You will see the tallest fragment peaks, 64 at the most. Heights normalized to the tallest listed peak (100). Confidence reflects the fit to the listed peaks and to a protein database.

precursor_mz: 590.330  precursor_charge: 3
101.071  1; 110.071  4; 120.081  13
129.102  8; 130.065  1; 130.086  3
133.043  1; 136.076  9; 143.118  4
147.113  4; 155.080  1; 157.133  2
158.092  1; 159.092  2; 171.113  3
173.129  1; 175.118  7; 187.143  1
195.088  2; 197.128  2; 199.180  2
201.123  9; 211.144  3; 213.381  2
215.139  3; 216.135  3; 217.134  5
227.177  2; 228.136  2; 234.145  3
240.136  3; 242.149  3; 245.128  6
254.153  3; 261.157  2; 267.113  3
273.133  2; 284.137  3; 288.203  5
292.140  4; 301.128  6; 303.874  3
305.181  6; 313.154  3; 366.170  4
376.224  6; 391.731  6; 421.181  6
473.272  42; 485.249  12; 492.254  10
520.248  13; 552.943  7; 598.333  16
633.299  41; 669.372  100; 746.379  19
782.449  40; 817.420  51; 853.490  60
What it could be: {"HYALLALAVALC[+57.0215]PASAK": "99%"}
Theoretical neutral mass: 1767.9706 Da | Share of listed intensity explained: 78% | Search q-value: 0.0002
What each peak is:
* 147.113 = y1
* 305.181 = y3
* 376.224 = y4
* 473.272 = y5
* 633.299 = y6
* 746.379 = y7
* 817.420 = y8
* 301.128 = b2
* 485.249 = b4
* 598.333 = b5
* 669.372 = b6
* 782.449 = b7
* 391.731 = b7(2+)
* 853.490 = b8
* 129.102 = y1-18
* 130.086 = y1-17
* 201.123 = y2-17
* 228.136 = y5-18(2+)
* 273.133 = a2
* 143.118 = int. AV-28
* 171.113 = int. AV
* 242.149 = int. AVA
* 110.071 = imm. H
* 133.043 = imm. C(cam)
* 136.076 = imm. Y

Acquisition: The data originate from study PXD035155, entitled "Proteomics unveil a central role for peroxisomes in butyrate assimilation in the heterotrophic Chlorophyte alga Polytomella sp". The specimen is from Polytomella sp. SAG 198.80. The peptides come from proteins digested with trypsin. Mass spectrometer used: Q Exactive HF.